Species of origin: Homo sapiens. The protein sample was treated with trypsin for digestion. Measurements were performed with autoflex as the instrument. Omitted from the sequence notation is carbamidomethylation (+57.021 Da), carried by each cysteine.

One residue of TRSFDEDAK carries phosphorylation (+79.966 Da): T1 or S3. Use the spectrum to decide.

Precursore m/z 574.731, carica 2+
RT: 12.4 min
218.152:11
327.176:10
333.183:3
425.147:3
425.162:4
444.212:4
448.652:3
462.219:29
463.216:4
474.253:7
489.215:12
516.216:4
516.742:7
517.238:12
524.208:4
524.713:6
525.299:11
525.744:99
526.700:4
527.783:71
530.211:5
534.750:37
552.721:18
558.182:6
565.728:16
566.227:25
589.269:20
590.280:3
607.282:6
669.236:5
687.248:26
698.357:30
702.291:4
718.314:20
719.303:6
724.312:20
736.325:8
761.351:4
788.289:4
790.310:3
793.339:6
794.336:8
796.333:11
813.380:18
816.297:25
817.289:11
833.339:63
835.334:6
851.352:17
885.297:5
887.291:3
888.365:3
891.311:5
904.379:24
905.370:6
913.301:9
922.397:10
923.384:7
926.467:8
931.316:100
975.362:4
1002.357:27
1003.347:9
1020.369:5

It sits on S3: TRS[+79.9663]FDEDAK. S3 accounts for y8^2+ at 524.208 and y7 at 891.311, which T1 cannot do.

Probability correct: 0.99
Peaks accounted for:
mz,ion
218.152,y2
462.219,y4
724.312,y6
891.311,y7
524.208,y8^2+
425.162,b3
687.248,b5
816.297,b6
931.316,b7
1002.357,b8
444.212,y4-18
793.339,y7-98
327.176,b3-98
474.253,b4-98
589.269,b5-98
669.236,b5-18
718.314,b6-98
833.339,b7-98
913.301,b7-18
904.379,b8-98
525.744,p-98^2+
565.728,p-18^2+
566.227,p-17^2+